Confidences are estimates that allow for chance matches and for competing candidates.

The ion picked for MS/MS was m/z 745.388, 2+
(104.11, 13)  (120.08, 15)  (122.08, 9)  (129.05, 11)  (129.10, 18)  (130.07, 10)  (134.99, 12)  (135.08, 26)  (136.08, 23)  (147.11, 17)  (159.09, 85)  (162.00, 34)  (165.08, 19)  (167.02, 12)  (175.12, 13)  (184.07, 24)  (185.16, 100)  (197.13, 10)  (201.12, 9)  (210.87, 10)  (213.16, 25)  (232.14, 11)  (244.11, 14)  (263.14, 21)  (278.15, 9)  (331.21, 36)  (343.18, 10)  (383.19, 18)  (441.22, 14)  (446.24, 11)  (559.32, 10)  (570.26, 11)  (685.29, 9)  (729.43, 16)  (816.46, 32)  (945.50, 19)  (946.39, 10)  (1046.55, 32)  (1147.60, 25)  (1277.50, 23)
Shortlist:
1. VGWTTESGLLDVGR, 99%
Modified residues: none
Matched intensity: 39%
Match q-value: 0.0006
Precursor neutral mass: 1488.761 Da
Order not shown by the fragments: V1-W3, G8-L9
Annotation: 129.10 a2, 159.09 immonium W, 175.12 y1, 232.14 y2, 331.21 y3, 343.18 b3, 446.24 y4, 559.32 y5, 729.43 y7, 816.46 y8, 945.50 y9, 1046.55 y10, 1147.60 y11
Probable second peptide in the scan: LVDSENFDEYMK, 2+, precursor 745.33. Ions: 147.11 y1, 213.16 b2, 278.15 y2, 441.22 y3, 570.26 y4, 685.29 y5, 946.39 y7, 1277.50 y10

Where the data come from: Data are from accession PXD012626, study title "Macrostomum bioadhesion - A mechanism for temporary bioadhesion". The sample analysed here came from Macrostomum lignano. Recorded for this sample: strain: DV1. The proteins had been digested by trypsin. For these measurements the instrument was Q Exactive and fragmentation was done by HCD.